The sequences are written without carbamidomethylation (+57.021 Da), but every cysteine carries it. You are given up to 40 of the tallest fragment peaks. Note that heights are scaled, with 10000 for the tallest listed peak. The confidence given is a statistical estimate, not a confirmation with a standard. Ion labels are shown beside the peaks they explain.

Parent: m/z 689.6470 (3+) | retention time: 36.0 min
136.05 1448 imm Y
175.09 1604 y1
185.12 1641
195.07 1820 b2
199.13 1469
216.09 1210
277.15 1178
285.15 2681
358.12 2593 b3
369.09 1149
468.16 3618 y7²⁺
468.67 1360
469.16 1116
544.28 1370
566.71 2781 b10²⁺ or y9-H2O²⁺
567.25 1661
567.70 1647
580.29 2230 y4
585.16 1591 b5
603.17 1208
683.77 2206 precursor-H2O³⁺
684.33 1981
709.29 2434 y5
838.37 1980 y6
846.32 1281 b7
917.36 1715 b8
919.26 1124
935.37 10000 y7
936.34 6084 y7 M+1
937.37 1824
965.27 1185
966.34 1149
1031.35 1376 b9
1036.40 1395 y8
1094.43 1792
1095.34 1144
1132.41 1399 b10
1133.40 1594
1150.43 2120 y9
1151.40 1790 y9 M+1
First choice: GHYLNCTANTPEELYER
Probability correct: 0.99
Not ruled out: none
Chemical formula: C88H131N25O31S; Calculated mass: 2065.9164 Da; Mass error: +1.4 ppm; Explained intensity: 64%; Bonds covered: 11 of 16; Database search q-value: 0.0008; Measured neutral mass: 2065.919 Da; Order taken from the database: G1-H2, L4-N5, C6-T7, L14-E16

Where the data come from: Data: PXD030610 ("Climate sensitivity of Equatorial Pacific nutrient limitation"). Sample details: organism: marine plankton community; material: filtered near-surface seawater particles. Cleavage enzyme: trypsin. The experiment used Orbitrap Fusion as its mass spectrometer. MS2 resolution: low (0.5 m/z tolerance).